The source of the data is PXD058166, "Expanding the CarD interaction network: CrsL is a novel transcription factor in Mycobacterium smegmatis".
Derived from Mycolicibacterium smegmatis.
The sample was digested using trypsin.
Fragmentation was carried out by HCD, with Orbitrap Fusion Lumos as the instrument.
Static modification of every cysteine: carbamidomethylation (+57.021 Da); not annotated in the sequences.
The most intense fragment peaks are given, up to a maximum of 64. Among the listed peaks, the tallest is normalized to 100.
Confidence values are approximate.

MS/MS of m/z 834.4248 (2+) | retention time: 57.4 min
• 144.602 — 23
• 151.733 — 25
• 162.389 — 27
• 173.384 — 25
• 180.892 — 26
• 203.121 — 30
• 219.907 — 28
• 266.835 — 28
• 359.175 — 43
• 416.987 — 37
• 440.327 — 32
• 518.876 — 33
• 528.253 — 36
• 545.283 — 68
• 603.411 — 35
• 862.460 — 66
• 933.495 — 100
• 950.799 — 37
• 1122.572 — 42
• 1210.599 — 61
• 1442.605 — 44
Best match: MVGAVNYAAVFPLCR
Probability: 90%
Not ruled out: n/a
Modifications: only the fixed ones; Theoretical neutral mass: 1666.8324 Da; Mass error: +1.6 ppm; Matched intensity: 48%; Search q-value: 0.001; Residues the ladder does not order: M1-A4, N6-Y7, A9-F11, P12-R15
Annotation: [(203.121, "a2"), (359.175, "b4"), (528.253, "y4-NH3"), (545.283, "y4"), (862.460, "y7"), (933.495, "y8"), (1210.599, "y10")]